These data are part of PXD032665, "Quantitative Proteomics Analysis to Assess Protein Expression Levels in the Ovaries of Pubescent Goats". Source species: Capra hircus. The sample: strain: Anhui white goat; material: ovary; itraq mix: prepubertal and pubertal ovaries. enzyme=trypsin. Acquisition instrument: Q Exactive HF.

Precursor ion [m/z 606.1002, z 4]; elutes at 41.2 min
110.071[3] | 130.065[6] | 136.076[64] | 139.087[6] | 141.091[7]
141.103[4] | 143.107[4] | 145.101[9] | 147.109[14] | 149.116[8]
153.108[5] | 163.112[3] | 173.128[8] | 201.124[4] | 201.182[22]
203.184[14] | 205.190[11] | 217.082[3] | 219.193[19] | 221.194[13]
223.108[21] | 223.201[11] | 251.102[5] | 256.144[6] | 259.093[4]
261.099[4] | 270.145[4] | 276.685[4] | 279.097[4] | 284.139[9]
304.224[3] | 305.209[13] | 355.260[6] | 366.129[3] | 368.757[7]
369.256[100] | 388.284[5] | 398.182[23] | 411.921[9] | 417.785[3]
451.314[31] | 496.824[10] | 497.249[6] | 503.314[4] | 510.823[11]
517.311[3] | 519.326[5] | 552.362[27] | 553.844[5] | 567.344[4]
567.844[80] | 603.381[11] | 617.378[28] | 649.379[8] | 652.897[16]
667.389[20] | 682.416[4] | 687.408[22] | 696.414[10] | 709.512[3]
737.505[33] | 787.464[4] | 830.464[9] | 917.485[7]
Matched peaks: 136.076: immonium Y | 173.128: SL-CO internal | 201.124: SL internal | 217.082: DT internal | 223.108: SY-CO internal | 251.102: SY internal | 256.144: PW-CO internal | 276.685: y2^2 | 279.097: YD internal | 284.139: PW internal | 305.209: tag ion | 366.129: SYD internal | 369.256: b1^2 | 398.182: PWN internal | 417.785: b2^2 | 451.314: y1 | 497.249: PWNV internal | 510.823: b3^2 | 552.362: y2 | 567.844: b4^2 | 617.378: b5^2 | 649.379: y3-H2O | 652.897: b6^2 | 667.389: y3 | 687.408: b7-H2O^2 | 696.414: b7^2 | 709.512: a1 | 737.505: b1 | 787.464: b9-H2O^2 | 917.485: y5
Suggested sequence: [+304.2054]-K[+304.2054]PWNVASLSYDTK[+304.2054] (very strong, 99%)
PTMs: an iTRAQ 8-plex tag on the N-terminus, an iTRAQ 8-plex tag on K1 and an iTRAQ 8-plex tag on K13; Formula: C90[13C]21H177N26[15N]3O30; Error: -4.7 ppm; Matched intensity: 69%; Bond coverage: 11 of 12; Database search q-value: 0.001